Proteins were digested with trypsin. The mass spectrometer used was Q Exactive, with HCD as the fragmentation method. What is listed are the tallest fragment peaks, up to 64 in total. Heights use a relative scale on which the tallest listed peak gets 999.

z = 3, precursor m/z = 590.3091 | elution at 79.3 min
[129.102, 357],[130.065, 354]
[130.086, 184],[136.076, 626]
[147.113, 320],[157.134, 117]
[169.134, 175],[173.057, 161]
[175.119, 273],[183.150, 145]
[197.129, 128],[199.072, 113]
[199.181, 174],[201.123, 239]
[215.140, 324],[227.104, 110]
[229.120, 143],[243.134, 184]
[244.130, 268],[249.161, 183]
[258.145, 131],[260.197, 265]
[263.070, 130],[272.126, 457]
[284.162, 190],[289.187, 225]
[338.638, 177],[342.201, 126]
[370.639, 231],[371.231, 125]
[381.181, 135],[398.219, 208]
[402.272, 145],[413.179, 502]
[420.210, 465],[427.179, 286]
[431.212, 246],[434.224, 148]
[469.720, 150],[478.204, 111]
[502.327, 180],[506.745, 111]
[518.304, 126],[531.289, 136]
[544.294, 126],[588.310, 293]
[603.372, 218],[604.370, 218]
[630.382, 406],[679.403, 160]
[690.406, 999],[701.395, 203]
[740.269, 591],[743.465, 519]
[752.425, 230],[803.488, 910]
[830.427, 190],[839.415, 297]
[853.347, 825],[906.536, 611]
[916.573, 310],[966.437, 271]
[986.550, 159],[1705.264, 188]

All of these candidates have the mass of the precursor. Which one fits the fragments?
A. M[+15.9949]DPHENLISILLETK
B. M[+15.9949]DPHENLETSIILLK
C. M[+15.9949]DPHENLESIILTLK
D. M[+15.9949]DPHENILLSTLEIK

D, namely M[+15.9949]DPHENILLSTLEIK. Matched b and y ions by option: 10 for A, 8 for B, 8 for C and 13 for D.

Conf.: almost certain
Interpreted peaks:
* 129.102 = y1-H2O
* 130.086 = y1-NH3
* 147.113 = y1
* 199.072 = b2-CH4SO
* 260.197 = y2
* 263.070 = b2
* 370.639 = b6 2+
* 371.231 = y3-H2O
* 427.179 = b7 2+
* 431.212 = internal STLE
* 478.204 = internal PHEN
* 502.327 = y4
* 603.372 = y5
* 690.406 = y6
* 740.269 = b6
* 803.488 = y7
* 853.347 = b7
* 916.573 = y8
* 966.437 = b8
Likely co-fragmented peptide: DGVYILDLAAK (2+), giving b2 173.057, b3 272.126, y3 289.187, y4 402.272, y6 630.382, y7 743.465, y8 906.536